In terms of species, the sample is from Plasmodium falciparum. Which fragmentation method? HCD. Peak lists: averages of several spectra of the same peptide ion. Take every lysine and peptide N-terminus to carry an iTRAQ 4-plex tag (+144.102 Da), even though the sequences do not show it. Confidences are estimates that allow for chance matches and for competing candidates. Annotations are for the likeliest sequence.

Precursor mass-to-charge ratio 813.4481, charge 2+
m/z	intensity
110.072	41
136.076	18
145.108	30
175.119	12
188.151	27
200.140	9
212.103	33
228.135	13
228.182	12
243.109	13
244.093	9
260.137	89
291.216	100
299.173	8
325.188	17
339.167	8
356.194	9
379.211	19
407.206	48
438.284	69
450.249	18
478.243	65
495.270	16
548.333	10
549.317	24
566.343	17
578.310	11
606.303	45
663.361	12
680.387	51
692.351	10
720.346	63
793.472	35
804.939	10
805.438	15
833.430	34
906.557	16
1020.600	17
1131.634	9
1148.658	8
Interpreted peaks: 291.216 [y1 +K] | 438.284 [y2 +F] | 566.343 [y3 +Q] | 680.387 [y4 +N] | 793.472 [y5 +L] | 906.557 [y6 +L] | 1020.600 [y7 +N] | 1148.658 [y8 +Q] | 260.137 [b1 +D] | 407.206 [b2 +F] | 478.243 [b3 +A] | 606.303 [b4 +Q] | 720.346 [b5 +N] | 833.430 [b6 +L] | 548.333 [y3-H2O] | 549.317 [y3-NH3] | 663.361 [y4-NH3] | 1131.634 [y8-NH3] | 379.211 [a2] | 450.249 [a3] | 578.310 [a4] | 692.351 [a5] | 805.438 [a6] | 804.939 [p-NH3++] | 200.140 [int NL-CO] | 228.135 [int NL] | 243.109 [int QN] | 356.194 [int QNL] | 145.108 [whole tag]
Assignment: DFAQNLLNQFK - 0.99
Modified residues: only the fixed ones
Elemental formula: C69[13C]6H116N18[15N]2O20
Bond coverage: 10 of 10
Stretches of unproven order: none